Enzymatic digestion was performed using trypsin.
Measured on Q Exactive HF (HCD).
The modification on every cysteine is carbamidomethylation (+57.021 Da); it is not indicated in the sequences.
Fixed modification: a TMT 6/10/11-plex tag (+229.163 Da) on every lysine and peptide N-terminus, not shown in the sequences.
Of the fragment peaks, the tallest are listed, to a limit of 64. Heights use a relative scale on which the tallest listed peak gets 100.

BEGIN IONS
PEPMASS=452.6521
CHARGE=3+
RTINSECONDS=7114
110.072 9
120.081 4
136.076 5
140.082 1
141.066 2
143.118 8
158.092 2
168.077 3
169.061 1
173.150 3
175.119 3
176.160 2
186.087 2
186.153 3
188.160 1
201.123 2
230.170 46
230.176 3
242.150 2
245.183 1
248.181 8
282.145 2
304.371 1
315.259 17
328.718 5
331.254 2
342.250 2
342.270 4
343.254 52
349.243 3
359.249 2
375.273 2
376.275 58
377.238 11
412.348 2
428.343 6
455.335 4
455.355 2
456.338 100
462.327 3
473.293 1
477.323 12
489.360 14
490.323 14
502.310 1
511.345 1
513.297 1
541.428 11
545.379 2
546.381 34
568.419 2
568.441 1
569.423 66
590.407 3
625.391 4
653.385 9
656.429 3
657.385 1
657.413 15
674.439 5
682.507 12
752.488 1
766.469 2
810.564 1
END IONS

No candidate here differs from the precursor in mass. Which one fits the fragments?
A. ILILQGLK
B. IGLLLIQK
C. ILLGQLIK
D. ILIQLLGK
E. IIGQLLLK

A

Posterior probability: 99%
Ions assigned: 376.275 -> y1, 489.360 -> y2, 245.183 -> y2++, 546.381 -> y3, 674.439 -> y4, 343.254 -> b1, 456.338 -> b2, 569.423 -> b3, 682.507 -> b4, 810.564 -> b5, 359.249 -> y1-NH3, 656.429 -> y4-H2O, 657.413 -> y4-NH3, 315.259 -> a1, 428.343 -> a2, 541.428 -> a3, 158.092 -> int QG-CO, 186.087 -> int QG, 242.150 -> int LQ, 230.170 -> tag ion